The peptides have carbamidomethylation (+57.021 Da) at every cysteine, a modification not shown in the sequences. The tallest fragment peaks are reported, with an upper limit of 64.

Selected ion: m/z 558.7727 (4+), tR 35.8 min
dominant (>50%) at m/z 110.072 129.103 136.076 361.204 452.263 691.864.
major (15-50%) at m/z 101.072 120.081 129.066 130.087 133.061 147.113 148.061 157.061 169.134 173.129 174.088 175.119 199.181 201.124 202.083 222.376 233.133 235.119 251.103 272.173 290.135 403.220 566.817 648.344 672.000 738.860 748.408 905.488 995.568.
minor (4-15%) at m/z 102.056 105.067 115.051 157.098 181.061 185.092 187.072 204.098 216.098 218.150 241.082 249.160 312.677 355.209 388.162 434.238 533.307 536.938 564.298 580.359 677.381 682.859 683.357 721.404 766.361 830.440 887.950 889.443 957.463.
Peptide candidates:
* NSQEDYLSYHSNTLKPHAK - confident
PTMs: none | Formula: C97H146N28O33 | Monoisotopic mass: 2231.0607 Da | Mass error: +0.4 ppm | Cleavages seen: 11 of 18 | Protein match: Ras association domain-containing protein 6 (RASSF6, Q6ZTQ3) | Position in protein: 156-174 | Order not fixed by the main ion series: N1-S2, Q3-Y6, S11-L14
Ion assignments: y1 at 147.113 | y2 at 218.150 | y3 at 355.209 | y4 at 452.263 | y5 at 580.359 | y9 at 995.568 | y10(2+) at 566.817 | y11(2+) at 648.344 | y12(2+) at 691.864 | y13(2+) at 748.408 | b2 at 202.083 | y1-H2O at 129.103 | y1-NH3 at 130.087 | y2-NH3 at 201.124 | y12-H2O(2+) at 682.859 | y12-NH3(2+) at 683.357 | a2 at 174.088 | internal SQ at 216.098 | internal PH at 235.119 | internal SY at 251.103 | internal SYH at 388.162 | imm(Q) at 101.072 | imm(E) at 102.056 | imm(H) at 110.072 | imm(Y) at 136.076

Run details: This sample is of Homo sapiens origin. The sample: material: bladder tissue; method: LC-MS/MS, Q Exactive HF. Digestion enzyme: trypsin. Frag. method: HCD.